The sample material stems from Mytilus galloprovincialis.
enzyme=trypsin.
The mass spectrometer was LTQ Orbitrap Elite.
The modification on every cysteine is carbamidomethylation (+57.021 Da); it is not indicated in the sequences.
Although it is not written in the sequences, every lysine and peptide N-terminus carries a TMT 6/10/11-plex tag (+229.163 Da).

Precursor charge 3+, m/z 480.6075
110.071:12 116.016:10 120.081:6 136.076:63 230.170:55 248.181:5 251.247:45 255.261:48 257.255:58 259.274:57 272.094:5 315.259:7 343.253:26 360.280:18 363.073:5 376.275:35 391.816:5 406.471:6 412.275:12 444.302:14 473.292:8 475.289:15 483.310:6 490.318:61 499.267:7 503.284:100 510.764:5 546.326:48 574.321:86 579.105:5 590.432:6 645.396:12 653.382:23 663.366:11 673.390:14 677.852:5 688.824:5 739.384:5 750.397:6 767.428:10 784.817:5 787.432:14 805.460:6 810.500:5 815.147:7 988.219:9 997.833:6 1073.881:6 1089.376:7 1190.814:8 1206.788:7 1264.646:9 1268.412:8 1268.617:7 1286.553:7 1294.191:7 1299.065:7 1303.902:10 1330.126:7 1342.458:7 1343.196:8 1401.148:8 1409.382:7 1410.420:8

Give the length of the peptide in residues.
Residues: 8.

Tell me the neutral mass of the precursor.
1438.801 Da, which is the difference m/z − 1.00728 multiplied by 3.

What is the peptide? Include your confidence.
LCAVNYNK [high]

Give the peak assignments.
376.275,y1
490.318,y2
653.382,y3
767.428,y4
343.253,b1
503.284,b2
574.321,b3
673.390,b4
787.432,b5
473.292,y2-NH3
750.397,y4-NH3
315.259,a1
475.289,a2
546.326,a3
645.396,a4
136.076,imm. Y
230.170,tag ion

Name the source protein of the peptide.
Phenylalanyl-tRNA synthetase beta chain (MGAL_10B012203, A0A8B6DZJ3), residues 217 to 224.

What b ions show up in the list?
b1, b2, b3, b4 and b5.